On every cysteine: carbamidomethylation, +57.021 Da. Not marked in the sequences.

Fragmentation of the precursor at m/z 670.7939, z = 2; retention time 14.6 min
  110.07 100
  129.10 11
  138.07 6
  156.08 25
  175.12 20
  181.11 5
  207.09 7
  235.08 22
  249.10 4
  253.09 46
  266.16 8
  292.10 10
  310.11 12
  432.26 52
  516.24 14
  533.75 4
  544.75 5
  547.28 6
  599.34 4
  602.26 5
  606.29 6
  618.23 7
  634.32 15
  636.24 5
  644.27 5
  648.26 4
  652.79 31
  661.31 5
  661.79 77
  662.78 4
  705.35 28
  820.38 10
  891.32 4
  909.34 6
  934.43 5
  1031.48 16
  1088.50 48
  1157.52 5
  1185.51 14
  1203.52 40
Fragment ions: 175.12 y1 +R; 432.26 y4 +GTV; 547.28 y5 +D; 634.32 y6 +S; 705.35 y7 +A; 820.38 y8 +D; 934.43 y9 +N; 1031.48 y10 +P; 516.24 y10++; 1088.50 y11 +G; 544.75 y11++; 1203.52 y12 +N(deam); 602.26 y12++; 253.09 b2 +HN(deam); 310.11 b3 +G; 636.24 b6 +PND; 909.34 b9 +ASD; 1185.51 y12-H2O; 235.08 b2-H2O; 292.10 b3-H2O; 618.23 b6-H2O; 891.32 b9-H2O; 661.79 parent-H2O++; 110.07 imm(H)
Best hit: HN(deam)GPNDASDGTVR
Reliability: secure
Other contenders: -
Molecular formula: C52H81N19O23; Monoisotopic mass: 1339.5753 Da; Order not fixed by the main ion series: G10-V12

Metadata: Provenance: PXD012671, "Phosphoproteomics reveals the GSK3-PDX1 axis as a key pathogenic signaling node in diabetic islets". Species in the dataset: Homo sapiens and Mus musculus. Conditions of this sample: material: pancreatic islets. The protease here was trypsin. Run on Q Exactive, fragmented with HCD.